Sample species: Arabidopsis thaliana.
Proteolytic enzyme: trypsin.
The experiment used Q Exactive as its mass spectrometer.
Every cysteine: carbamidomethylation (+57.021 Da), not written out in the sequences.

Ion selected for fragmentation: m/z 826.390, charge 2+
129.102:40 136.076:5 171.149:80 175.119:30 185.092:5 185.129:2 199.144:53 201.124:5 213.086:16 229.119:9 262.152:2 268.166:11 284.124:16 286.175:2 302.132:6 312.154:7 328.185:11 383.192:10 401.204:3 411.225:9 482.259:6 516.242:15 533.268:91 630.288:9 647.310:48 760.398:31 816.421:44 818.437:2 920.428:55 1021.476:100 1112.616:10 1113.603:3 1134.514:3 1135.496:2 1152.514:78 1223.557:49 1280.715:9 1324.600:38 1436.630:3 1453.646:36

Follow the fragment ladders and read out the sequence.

Given a precursor m/z of 826.390 and a charge of 2+, the neutral mass equals 1650.765 Da.

y ladder (C-terminus first), start = water + proton (19.018):
y1 175.119: +156.101 = R
y2 262.152: +87.033 = S
y? 533.268: +271.116 = a gap, perhaps D + R
y? 647.310: +114.042 = N
y? 760.398: +113.088 = L/I
y? 920.428: +160.030 = C(+57.02)
y? 1021.476: +101.048 = T
y? 1152.514: +131.038 = M
y? 1223.557: +71.043 = A
y? 1324.600: +101.043 = T
y? 1453.646: +129.046 = E
How far from the last y ion to MH+? 198.13 = a gap consistent with V + V

In the b series, reading runs from the N-terminus and begins at a proton (1.007):
b2 199.144: +198.137 = a gap consistent with V + V
b3 328.185: +129.041 = E

Combined: [gap 198.137]ETAMTCLN[gap 271.116]SR. These steps give only the mass of each gap. Read L as L or I.

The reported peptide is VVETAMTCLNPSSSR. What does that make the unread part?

VV weighs 198.137, for the gap of 198.137.
PSS weighs 271.117, for the gap of 271.116.
Total: 1650.771 Da calculated, 1650.765 Da from the precursor.

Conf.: 99%
What each peak is: 1021.48 y9; 533.27 y5; 171.15 a2; 1152.51 y10; 920.43 y8; 199.14 b2; 1223.56 y11; 647.31 y6; 1324.60 y12; 1453.65 y13; 760.40 y7; 175.12 y1; 516.24 y5-NH3; 328.19 b3; 229.12 internal-VE; 630.29 y6-NH3; 411.23 b4-H2O; 482.26 b5-H2O; 201.12 internal-VE-CO; 185.09 internal-PS; 1134.51 y10-H2O; 401.20 internal-VETA; 1436.63 y13-NH3; 262.15 y2; 1135.50 y10-NH3